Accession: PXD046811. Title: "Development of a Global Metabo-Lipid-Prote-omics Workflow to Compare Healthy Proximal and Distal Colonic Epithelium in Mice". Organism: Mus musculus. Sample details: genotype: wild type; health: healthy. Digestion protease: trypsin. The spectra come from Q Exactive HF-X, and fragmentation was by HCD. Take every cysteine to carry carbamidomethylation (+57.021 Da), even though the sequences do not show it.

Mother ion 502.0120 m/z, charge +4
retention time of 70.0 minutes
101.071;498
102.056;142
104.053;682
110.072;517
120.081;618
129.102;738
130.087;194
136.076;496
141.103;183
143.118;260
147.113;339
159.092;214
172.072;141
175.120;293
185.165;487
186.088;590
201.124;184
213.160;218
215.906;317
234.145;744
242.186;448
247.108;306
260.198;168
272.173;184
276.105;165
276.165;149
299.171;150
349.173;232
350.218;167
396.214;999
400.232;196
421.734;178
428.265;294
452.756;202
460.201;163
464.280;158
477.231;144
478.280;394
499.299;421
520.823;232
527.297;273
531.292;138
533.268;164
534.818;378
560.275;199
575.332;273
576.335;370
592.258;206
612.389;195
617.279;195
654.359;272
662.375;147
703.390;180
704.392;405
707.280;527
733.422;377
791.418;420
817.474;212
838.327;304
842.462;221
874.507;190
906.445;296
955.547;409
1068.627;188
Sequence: IKKLEDDILVMDDQNSK via the M+1 peak (leaning)
Precursor neutral mass: 2004.019 Da (M+1 peak)
Fragment matches: 147.113 y1, 234.145 y2, 242.186 b2, 842.462 b7, 421.734 b7++, 955.547 b8, 478.280 b8++, 1068.627 b9, 534.818 b9++, 129.102 y1-H2O, 130.087 y1-NH3, 101.071 imm(Q), 102.056 imm(E), 104.053 imm(M)